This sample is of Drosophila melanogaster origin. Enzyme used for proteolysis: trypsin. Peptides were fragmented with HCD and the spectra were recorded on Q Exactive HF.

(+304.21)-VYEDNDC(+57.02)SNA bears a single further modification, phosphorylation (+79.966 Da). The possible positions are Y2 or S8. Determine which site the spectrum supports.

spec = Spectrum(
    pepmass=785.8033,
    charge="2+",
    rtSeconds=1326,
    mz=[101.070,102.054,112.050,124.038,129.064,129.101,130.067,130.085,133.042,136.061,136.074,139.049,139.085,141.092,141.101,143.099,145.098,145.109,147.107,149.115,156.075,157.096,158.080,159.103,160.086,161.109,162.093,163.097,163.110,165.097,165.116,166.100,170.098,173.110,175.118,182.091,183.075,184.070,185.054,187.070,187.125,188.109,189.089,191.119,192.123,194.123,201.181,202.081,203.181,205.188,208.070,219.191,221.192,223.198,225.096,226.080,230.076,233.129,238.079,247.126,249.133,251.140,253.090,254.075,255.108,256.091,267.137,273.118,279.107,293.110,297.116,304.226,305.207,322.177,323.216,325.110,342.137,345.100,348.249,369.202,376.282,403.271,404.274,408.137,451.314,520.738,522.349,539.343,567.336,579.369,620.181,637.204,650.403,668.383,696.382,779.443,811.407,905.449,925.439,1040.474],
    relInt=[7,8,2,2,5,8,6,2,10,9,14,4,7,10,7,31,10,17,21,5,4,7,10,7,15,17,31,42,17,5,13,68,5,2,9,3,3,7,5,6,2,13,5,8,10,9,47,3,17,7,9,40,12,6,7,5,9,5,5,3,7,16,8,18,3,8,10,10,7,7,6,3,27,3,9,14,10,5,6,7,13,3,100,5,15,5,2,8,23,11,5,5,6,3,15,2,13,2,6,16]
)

The site of modification is S8; the peptide is (+304.21)-VYEDNDC(+57.02)S(+79.97)NA. There is a fit between b2+ at 567.336, b3+ at 696.382 and b6+ at 1040.474 and S8, and none between b2+ at 567.336, b3+ at 696.382 and b6+ at 1040.474 and Y2.

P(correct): 99%
Peak labels: 102.054: immonium E, 133.042: immonium C(cam), 136.074: immonium Y, 187.070: y2-NH3+, 273.118: y3-H3PO4+, 305.207: whole tag, 345.100: DND internal, 376.282: a1+, 404.274: b1+, 408.137: YED internal, 539.343: a2+, 567.336: b2+, 668.383: a3+, 696.382: b3+, 811.407: b4+, 925.439: b5+, 1040.474: b6+